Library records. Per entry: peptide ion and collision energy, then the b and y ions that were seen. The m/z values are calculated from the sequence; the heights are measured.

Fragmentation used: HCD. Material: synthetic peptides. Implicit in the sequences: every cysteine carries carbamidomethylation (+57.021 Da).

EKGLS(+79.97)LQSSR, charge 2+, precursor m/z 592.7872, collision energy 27
175.119 26 y1
258.145 25 b2
262.151 11 y2
315.166 14 b3
349.183 61 y3
428.250 11 b4
477.242 52 y4
528.266 25 y9++
590.326 39 y5
757.324 51 y6
836.391 8 b7
870.408 10 y7
927.430 100 y8

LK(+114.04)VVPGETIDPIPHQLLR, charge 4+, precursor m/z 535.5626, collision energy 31
175.119 4 y1
288.203 2 y2
325.203 2 y8+++
326.213 2 b5++
333.706 7 y5++
356.229 7 b2
382.232 70 y6++
401.287 3 y3
438.774 4 y7++
455.298 12 b3
469.769 4 b8++
487.301 47 y8++
544.814 33 y9++
554.366 43 b4
601.356 9 y10++
651.419 1 b5
651.880 11 y11++
666.405 8 y5
708.440 16 b6
716.401 1 y12++
744.912 4 y13++
763.457 100 y6
793.438 1 y14++
837.483 18 b7
876.541 3 y7
938.531 12 b8
973.594 18 y8
1088.621 7 y9

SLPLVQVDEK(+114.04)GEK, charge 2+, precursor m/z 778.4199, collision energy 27
147.113 1 y1
201.123 2 b2
298.176 3 b3
333.177 2 y3
411.260 4 b4
510.329 3 b5
573.293 2 y9++
575.315 2 y4
678.362 100 y11++
704.357 2 y5
819.384 8 y6
918.453 9 y7
1046.511 18 y8
1145.580 13 y9
1258.664 3 y10
1355.717 7 y11

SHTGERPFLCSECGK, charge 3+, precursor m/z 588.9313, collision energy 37
147.113 13 y1
204.134 25 y2
225.098 100 b2
326.146 8 b3
364.165 28 y3
493.208 3 y4
513.262 2 b9++
549.241 2 y9++
580.240 9 y5
593.277 3 b10++
627.292 5 y10++
701.314 1 b12++
720.324 27 y12++
740.270 10 y6
770.848 53 y13++
853.354 4 y7
1000.423 2 y8
1025.516 1 b9
1097.475 10 y9
1401.622 2 b12

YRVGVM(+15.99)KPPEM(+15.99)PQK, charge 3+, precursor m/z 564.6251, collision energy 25
147.113 11 y1
421.707 100 y7++
425.734 22 b7++
474.260 22 b8++
559.273 11 y9++
575.330 11 b5
660.826 11 b11++
722.365 33 b6
745.355 22 y6
773.381 11 b13++
842.408 56 y7
850.460 44 b7

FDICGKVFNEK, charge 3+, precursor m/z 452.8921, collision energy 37
147.113 65 y1
263.103 47 b2
276.155 40 y2
376.187 3 b3
382.719 6 y6++
390.198 67 y3
411.229 9 y7++
491.245 85 y8++
537.267 100 y4
547.787 7 y9++
605.300 6 y10++
636.335 59 y5
721.334 1 b6
764.430 13 y6
820.402 4 b7
821.452 52 y7
981.482 43 y8

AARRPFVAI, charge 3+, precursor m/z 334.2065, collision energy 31
132.102 51 y1
143.081 4 b2
203.139 7 y2
228.146 7 b4++
276.672 6 b5++
299.183 4 b3
350.206 100 b6++
399.740 58 b7++
435.259 30 b8++
455.284 6 b4
552.336 4 b5
699.405 13 b6
798.473 12 b7

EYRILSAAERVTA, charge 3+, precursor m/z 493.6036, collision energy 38
191.103 29 y2
323.680 1 y6++
446.272 26 y4
449.214 33 b3
562.298 18 b4
575.315 64 y5
593.849 8 y11++
595.320 15 b10++
646.352 100 y6
675.382 17 b5
695.378 2 b12++
717.389 42 y7
762.414 11 b6
804.421 45 y8
833.452 6 b7
904.489 2 b8
917.505 2 y9

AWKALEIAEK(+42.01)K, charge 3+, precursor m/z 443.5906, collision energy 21
147.113 1 y1
258.124 12 b2
259.153 19 y4++
285.674 3 b5++
315.695 24 y5++
317.218 14 y2
350.195 19 b6++
380.216 1 y6++
386.219 1 b3
406.737 10 b7++
442.255 12 b8++
446.261 31 y3
457.256 3 b4
517.298 100 y4
536.324 45 y9++
570.340 8 b5
629.364 26 y10++
630.382 35 y5
699.382 75 b6
759.425 5 y6
812.466 10 b7
943.546 3 y8

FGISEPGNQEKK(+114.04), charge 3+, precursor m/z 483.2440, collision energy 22
205.097 16 b2
261.156 4 y1
318.181 9 b3
323.680 2 y4++
380.701 2 y5++
389.251 5 y2
405.213 4 b4
409.212 2 y6++
457.738 100 y7++
518.293 9 y3
522.259 5 y8++
534.256 14 b5
565.775 29 y9++
622.318 17 y10++
646.352 7 y4
650.828 20 y11++
688.330 5 b7
760.395 4 y5
802.373 2 b8
817.416 4 y6
914.469 16 y7

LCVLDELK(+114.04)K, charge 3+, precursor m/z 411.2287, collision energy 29
147.113 27 y1
274.122 100 b2
373.190 64 b3
389.251 59 y2
430.248 4 y6++
486.274 12 b4
502.335 29 y3
559.797 4 y8++
601.301 12 b5
631.377 18 y4
730.344 7 b6
746.404 60 y5
859.488 46 y6
958.557 4 y7